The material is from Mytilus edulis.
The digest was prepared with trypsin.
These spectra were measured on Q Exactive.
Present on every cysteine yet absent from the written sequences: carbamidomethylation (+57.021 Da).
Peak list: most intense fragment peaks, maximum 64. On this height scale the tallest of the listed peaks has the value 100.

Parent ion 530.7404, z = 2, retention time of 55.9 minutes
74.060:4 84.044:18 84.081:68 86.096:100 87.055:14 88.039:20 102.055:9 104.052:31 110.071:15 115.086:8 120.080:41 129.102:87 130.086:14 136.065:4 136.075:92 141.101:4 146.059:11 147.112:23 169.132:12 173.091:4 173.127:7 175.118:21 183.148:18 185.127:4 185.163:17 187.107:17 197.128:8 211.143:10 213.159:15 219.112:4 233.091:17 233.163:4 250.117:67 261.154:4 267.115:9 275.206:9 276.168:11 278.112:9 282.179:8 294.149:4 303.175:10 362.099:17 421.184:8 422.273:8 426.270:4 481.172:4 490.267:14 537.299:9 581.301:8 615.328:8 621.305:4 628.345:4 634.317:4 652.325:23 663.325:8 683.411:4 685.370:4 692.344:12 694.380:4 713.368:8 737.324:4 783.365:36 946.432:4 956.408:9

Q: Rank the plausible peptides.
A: NYMDDFKK [0.99]

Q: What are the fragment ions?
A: immonium Y at 136.075, y1-H2O at 129.102, immonium K-NH3 at 84.081, a2 at 250.117, immonium F at 120.080, y6 at 783.365, immonium M at 104.052, y1 at 147.112, y5 at 652.325, immonium D at 88.039, int MDD at 362.099, a1 at 87.055, y1-NH3 at 130.086, y2 at 275.206, b2 at 278.112, y4 at 537.299, y3 at 422.273, y5-H2O at 634.317, y7 at 946.432